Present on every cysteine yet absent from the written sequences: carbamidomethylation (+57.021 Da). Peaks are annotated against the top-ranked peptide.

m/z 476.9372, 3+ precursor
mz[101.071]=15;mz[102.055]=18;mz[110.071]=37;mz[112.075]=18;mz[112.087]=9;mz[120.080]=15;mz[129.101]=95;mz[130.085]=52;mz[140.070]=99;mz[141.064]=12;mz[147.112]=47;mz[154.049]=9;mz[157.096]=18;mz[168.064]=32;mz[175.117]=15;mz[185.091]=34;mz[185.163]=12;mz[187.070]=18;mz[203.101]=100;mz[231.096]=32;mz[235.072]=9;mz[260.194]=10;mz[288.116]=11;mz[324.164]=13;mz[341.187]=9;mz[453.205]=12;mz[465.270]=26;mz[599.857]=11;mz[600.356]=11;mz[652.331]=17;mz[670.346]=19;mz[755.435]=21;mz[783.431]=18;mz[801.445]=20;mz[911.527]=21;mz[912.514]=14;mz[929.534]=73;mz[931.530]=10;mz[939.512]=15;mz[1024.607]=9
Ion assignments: 147.112 [y1]; 260.194 [y2]; 929.534 [y8]; 465.270 [y8^2+]; 599.857 [y11^2+]; 231.096 [b2]; 288.116 [b3]; 129.101 [y1-H2O]; 130.085 [y1-NH3]; 911.527 [y8-H2O]; 912.514 [y8-NH3]; 1024.607 [y9-H2O]; 203.101 [a2]; 670.346 [int(PSRELS)]; 102.055 [imm(E)]; 112.087 [imm(R-NH3)]; 600.356 [y11^2+ isotope]
Peptide: TEGVIPSRELSIK (very likely, 90%)
Chemical formula: C62H109N17O21
Calculated monoisotopic mass: 1427.7984 Da
Matched intensity: 54%
Cleavages seen: 5 of 12
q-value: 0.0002
Protein: Small ribosomal subunit protein bS1 (rpsA, Q9S2K5)
Residues: 62-74
Taxon: Streptomyces coelicolor
Measured neutral mass: 1427.790 Da

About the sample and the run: The sample was sourced from Streptomyces coelicolor A3(2). YEME cultures treated with 0.25 µg/ml tetracycline for 2 h; 70S ribosomes purified by sucrose gradient, urea denatured, reduced, alkylated, trypsin digested, C18 cleaned; nanoLC C18 100 min gradient, Q Exactive HCD, label-free quantification in MaxQuant. Sample details: strain: A3(2); material: 70S ribosome fraction; genotype: wild type; treatment: untreated. Protease for the digest: trypsin. How were the spectra acquired? On Q Exactive, using HCD.